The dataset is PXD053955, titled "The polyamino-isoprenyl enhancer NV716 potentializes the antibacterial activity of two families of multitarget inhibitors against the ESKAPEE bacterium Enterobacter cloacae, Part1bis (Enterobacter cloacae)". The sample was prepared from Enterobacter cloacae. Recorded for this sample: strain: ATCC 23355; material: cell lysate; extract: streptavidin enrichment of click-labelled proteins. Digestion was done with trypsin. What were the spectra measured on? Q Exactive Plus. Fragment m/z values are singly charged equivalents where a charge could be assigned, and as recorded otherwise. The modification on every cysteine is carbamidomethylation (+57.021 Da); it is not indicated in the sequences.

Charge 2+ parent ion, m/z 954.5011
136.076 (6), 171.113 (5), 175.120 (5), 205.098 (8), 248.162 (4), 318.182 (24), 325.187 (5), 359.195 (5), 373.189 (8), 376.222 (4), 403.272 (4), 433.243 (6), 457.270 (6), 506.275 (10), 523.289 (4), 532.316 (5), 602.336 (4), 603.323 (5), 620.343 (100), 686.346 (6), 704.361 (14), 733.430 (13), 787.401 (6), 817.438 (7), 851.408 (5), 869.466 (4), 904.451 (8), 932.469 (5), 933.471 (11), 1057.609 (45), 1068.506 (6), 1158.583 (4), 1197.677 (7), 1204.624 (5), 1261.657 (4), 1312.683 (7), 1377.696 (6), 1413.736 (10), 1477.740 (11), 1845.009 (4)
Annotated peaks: 248.162 y2 +TK | 376.222 y3 +Q | 523.289 y4 +F | 620.343 y5 +P | 733.430 y6 +L | 1057.609 y9 +PNL | 1261.657 y11 +GM[Oxidation] | 1477.740 y13 +TD | 205.098 b2 +FG | 318.182 b3 +L | 532.316 b5 +LT | 704.361 b7 +DG | 851.408 b8 +M[Oxidation] | 359.195 y3-NH3 | 602.336 y5-H2O | 603.323 y5-NH3 | 1197.677 y11-CH4SO | 1312.683 y12-CH4SO | 1413.736 y13-CH4SO | 787.401 y14-NH3^2+ | 686.346 b7-H2O | 171.113 internal GL | 325.187 internal PNL | 373.189 internal PFQ
ID: FGLLTDGM[Oxidation]PNLLPFQTK - very high
Chemical formula: C88H138N20O25S
Mass error: +0.7 ppm
Share of listed intensity explained: 76%
Cleavages seen: 12 of 16
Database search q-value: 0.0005
Observed mass: 1906.988 Da
Order not fixed by the main ion series: F1-G2, P9-L11, T16-K17